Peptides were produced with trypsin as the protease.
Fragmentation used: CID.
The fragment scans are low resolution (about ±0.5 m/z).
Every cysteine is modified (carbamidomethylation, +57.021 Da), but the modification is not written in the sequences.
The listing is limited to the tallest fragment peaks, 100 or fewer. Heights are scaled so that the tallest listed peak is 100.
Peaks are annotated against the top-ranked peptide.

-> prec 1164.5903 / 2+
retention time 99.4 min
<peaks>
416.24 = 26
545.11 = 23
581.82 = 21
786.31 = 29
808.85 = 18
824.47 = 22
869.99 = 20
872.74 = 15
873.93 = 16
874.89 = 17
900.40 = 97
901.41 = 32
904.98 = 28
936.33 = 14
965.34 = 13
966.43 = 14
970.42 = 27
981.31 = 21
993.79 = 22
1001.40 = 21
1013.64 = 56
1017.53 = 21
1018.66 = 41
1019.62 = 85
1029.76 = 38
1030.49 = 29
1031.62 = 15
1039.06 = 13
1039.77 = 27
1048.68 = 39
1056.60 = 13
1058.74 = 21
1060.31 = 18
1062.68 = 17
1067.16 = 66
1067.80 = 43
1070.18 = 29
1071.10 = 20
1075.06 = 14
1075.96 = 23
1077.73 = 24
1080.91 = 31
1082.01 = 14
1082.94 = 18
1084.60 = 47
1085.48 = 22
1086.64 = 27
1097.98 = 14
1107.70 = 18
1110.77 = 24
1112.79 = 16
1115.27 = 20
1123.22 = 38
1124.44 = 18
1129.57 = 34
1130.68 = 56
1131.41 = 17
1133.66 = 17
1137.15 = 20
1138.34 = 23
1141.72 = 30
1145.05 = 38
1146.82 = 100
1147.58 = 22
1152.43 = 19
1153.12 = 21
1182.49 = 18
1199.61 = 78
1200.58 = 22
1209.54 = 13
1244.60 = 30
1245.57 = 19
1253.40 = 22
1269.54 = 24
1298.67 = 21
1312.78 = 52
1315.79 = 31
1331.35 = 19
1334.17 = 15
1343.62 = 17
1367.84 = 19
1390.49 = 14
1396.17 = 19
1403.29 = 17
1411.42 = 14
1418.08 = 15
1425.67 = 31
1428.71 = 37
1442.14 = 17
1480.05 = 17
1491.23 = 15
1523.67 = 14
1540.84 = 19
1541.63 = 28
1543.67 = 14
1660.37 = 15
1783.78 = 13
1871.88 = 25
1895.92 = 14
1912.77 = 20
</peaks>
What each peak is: 900.40 is y8, 1199.61 is y11, 1013.64 is y9, 1312.78 is y12, 1084.60 is y10, 1029.76 is y18^2+, 1428.71 is b13, 1129.57 is b10, 901.41 is y8 M+1, 1425.67 is y13, 1315.79 is b12, 1244.60 is b11, 786.31 is y7, 416.24 is y4, 1871.88 is y17, 545.11 is y5, 1200.58 is y11 M+1, 1085.48 is y10 M+1, 1298.67 is b12-NH3, 1912.77 is b17, 1540.84 is y14, 1245.57 is b11 M+1, 1895.92 is b17-NH3, 1783.78 is b16
Possible peptides:
  AQAWSDEDLLDALNQLEVGLK [0.99]
Formula: C102H162N26O36; Mass error: +0.7 ppm; Intensity explained: 31%; Cleavages seen: 12 of 20; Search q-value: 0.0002; Measured neutral mass: 2327.166 Da